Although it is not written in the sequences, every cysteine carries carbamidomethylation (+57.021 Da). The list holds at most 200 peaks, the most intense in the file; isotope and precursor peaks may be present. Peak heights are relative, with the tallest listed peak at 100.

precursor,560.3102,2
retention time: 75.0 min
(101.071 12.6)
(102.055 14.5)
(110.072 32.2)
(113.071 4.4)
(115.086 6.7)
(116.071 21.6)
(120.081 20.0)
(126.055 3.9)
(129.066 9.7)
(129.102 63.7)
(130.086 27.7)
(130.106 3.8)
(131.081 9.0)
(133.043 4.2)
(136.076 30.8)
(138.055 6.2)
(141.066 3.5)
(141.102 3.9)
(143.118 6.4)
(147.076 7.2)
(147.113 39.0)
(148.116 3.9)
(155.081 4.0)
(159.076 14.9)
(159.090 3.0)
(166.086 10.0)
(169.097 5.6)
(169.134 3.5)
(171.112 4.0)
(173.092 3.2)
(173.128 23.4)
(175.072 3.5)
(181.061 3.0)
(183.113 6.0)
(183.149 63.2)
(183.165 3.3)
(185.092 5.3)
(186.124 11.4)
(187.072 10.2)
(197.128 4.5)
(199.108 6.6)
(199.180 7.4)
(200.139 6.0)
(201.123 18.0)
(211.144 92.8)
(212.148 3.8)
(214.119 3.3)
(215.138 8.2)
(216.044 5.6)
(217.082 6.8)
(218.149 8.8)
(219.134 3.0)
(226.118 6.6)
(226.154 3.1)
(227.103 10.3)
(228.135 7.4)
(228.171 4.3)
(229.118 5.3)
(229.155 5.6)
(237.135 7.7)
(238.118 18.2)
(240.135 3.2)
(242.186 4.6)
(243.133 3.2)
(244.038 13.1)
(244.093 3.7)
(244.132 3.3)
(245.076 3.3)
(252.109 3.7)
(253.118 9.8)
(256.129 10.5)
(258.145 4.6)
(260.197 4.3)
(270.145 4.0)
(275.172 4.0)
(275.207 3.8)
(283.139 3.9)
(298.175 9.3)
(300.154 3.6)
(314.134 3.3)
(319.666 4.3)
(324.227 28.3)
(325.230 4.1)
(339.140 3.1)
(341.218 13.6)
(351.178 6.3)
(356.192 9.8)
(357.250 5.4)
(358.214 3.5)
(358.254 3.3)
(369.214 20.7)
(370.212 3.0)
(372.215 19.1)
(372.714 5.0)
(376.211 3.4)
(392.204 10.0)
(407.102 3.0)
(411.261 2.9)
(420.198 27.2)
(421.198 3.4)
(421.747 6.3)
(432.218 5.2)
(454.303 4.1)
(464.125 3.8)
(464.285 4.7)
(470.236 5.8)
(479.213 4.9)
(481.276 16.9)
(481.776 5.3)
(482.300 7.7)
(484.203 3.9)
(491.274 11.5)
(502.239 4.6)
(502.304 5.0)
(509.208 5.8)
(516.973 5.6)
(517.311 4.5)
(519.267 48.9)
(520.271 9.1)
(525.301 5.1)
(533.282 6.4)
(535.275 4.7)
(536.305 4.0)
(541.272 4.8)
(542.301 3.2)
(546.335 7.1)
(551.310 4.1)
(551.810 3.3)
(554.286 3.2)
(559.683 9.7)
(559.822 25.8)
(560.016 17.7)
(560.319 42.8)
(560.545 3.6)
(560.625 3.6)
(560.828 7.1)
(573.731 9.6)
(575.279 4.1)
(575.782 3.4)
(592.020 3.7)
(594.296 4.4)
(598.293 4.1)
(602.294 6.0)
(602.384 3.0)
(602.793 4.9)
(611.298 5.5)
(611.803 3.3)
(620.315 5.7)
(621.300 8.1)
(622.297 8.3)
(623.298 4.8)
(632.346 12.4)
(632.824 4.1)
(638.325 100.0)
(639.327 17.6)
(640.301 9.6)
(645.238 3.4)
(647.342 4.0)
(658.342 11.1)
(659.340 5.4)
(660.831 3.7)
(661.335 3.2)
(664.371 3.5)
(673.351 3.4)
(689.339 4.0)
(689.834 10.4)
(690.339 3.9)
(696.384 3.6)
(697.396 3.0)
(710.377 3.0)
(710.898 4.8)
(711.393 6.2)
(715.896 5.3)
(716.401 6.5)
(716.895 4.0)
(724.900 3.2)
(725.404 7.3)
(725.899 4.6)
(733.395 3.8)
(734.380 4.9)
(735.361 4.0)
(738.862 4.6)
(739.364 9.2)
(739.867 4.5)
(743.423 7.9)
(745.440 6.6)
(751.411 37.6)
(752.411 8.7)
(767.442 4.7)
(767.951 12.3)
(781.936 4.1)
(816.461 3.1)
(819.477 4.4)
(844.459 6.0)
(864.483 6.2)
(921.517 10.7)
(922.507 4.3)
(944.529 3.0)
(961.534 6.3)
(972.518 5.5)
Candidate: ASPLLPANHVT, probability 99%
Mods: none | Mass error: -2.3 ppm | Backbone bonds with an ion: 8 of 10 | Protein: Isoleucine--tRNA ligase, mitochondrial (IARS2, Q9NSE4) | Position in protein: 373-383 | Organism: Homo sapiens
Fragment assignments:
y2: 219.134
y3: 356.192
y4: 470.236
y5: 541.272
y6: 638.325
y6 2+: 319.666
y7: 751.411
y7 2+: 376.211
y8: 864.483
y9: 961.534
y9 2+: 481.276
b2: 159.076
b3: 256.129
b4: 369.214
b5: 482.300
y1-H2O: 102.055
y2-H2O: 201.123
y6-H2O: 620.315
y6-NH3: 621.300
y7-H2O: 733.395
y7-NH3: 734.380
y9-NH3: 944.529
b2-H2O: 141.066
b3-H2O: 238.118
b5-H2O: 464.285
a2: 131.081
a3: 228.135
a4: 341.218
a5: 454.303
precursor-H2O 2+: 551.310
int PAN: 283.139
int SPL: 298.175
int PLL: 324.227
int NHV: 351.178
int SPLL: 411.261
int PANH: 420.198
int PANHV: 519.267
H immonium: 110.072
int PLL M+1: 325.230
int PANH M+1: 421.198
y9 2+ M+1: 481.776
int PANHV M+1: 520.271
precursor-H2O 2+ M+1: 551.810
y6 M+1: 639.327
y7 M+1: 752.411

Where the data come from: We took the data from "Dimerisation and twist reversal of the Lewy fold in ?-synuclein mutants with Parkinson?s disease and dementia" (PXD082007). The sample analysed here came from Homo sapiens. Sample details: material: brain; extract: sarkosyl-insoluble fraction; method: label-free LC-MS/MS, Q Exactive Plus. Proteins were subjected to digestion with trypsin. Which fragmentation method? HCD.